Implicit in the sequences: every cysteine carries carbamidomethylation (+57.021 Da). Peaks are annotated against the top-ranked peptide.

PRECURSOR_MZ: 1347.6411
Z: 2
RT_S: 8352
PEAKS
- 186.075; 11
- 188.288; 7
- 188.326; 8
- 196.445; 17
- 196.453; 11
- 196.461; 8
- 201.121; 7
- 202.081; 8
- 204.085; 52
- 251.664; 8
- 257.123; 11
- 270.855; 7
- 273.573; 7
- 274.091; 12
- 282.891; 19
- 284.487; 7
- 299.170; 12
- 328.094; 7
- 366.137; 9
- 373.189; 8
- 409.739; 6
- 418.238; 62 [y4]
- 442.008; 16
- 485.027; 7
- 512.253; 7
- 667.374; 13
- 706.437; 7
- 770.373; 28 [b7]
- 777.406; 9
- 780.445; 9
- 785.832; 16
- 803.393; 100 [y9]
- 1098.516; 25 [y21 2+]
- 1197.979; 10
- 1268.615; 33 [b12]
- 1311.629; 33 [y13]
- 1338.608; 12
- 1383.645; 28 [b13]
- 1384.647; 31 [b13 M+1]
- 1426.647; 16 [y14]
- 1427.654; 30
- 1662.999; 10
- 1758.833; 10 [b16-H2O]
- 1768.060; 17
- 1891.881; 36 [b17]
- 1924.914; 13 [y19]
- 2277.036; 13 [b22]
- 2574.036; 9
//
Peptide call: AQALDRDGNLVDDFVFDGGVGDVGSR
Confidence: about even
Could also be: none

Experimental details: Sample organism: Sparus aurata. Enzyme used for proteolysis: trypsin. The data come from Q Exactive.